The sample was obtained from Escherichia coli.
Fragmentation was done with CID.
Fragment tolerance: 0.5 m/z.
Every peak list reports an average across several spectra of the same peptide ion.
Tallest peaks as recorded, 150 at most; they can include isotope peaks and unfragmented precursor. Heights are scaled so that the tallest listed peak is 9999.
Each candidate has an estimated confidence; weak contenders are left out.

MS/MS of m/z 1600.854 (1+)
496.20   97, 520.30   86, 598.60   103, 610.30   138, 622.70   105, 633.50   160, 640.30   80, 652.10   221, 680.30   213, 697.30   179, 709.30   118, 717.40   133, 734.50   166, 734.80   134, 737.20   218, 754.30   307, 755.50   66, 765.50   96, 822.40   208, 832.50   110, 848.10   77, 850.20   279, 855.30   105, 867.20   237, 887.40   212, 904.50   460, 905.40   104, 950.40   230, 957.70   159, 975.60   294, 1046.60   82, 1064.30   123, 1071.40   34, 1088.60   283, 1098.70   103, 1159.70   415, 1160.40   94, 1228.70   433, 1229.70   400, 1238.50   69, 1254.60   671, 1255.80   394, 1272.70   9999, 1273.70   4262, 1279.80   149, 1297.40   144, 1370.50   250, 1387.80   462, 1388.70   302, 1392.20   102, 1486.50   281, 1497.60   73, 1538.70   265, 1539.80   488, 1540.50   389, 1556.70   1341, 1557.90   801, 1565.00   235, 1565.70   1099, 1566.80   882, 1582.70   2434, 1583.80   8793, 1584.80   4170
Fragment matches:
- y12, 1272.70
- precursor-NH3, 1583.80
- y12 iso1, 1273.70
- y13, 1387.80
- y8, 904.50
- y11, 1159.70
- y13 iso1, 1388.70
- y9, 975.60
- y10, 1088.60
- y8 iso1, 905.40
ID: NVDLALAGITITDER
Match confidence: 0.99
PTMs: none
Theoretical neutral mass: 1599.8468 Da
Backbone bonds with an ion: 6 of 14
Organism: Escherichia coli
Order not fixed by the main ion series: N1-V2, G8-R15